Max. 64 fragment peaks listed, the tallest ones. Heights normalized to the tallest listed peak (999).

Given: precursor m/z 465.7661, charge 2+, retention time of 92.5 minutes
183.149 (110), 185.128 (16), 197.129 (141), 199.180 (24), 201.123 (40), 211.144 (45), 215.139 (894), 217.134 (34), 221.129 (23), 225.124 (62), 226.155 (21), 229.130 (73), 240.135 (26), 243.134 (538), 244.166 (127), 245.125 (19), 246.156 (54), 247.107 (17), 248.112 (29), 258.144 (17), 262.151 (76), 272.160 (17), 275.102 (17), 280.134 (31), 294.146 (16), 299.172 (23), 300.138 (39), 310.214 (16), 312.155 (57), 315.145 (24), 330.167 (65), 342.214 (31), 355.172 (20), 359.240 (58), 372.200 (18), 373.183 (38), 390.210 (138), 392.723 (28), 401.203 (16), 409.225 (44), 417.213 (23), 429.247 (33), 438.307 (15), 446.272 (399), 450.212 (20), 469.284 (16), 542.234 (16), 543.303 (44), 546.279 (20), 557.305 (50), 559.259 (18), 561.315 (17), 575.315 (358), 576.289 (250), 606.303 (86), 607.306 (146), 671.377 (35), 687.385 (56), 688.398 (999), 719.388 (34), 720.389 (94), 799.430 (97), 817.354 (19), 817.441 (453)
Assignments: 246.156 -> y2 +AR, 359.240 -> y3 +L, 446.272 -> y4 +S, 575.315 -> y5 +E, 688.398 -> y6 +L, 817.441 -> y7 +E, 409.225 -> y7++, 243.134 -> b2 +IE, 229.130 -> y2-NH3, 342.214 -> y3-NH3, 429.247 -> y4-NH3, 557.305 -> y5-H2O, 671.377 -> y6-NH3, 799.430 -> y7-H2O, 225.124 -> b2-H2O, 215.139 -> a2, 185.128 -> int(LA), 201.123 -> int(SL), 272.160 -> int(SLA), 312.155 -> int(LES-H2O), 330.167 -> int(LES), 401.203 -> int(ESLA)
Proposed peptide: IELESLAR
How sure: high
Not ruled out: none found
Mods: none
Theoretical neutral mass: 929.5182 Da
Precursor error: -0.6 ppm
Intensity explained: 69%
Protein match: Type III restriction enzyme, res subunit (CT1730, Q8KBQ4)
Organism: Chlorobaculum tepidum
Precursor neutral mass: 929.518 Da

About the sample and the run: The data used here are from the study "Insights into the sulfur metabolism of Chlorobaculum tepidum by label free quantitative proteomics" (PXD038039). The sample was taken from Chlorobaculum tepidum TLS. Sample conditions: material: whole cell lysate; time: 20 hours post incubation. Cleavage enzyme: trypsin. Fragmentation type: HCD.